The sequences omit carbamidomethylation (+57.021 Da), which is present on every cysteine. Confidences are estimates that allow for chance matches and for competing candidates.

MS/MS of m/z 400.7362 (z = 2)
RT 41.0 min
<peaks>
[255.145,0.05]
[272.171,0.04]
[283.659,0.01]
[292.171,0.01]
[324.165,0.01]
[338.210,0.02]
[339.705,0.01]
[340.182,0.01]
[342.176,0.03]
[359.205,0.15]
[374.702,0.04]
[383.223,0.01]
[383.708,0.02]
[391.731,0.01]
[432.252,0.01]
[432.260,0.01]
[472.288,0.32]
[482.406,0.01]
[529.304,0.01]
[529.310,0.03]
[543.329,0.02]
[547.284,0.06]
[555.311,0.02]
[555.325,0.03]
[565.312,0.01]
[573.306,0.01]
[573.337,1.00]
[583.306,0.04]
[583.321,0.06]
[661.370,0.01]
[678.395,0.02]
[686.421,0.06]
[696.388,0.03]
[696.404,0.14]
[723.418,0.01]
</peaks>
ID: NLTLSPR
Confidence: 99%
Modifications: none | Formula: C34H61N11O11 | Monoisotopic mass: 799.4552 Da | Mass error: +3.3 ppm | Measured neutral mass: 799.458 Da
Assignments: 573.337: y5+, 472.288: y4+, 359.205: y3+, 686.421: y6+, 255.145: y2-NH3+, 272.171: y2+, 342.176: y3-NH3+, 555.325: y5-H2O+, 391.731: precursor-H2O++, 529.304: b5+

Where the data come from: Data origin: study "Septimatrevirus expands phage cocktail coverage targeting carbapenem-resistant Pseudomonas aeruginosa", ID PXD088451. For digestion, trypsin was used. Measured on timsTOF HT.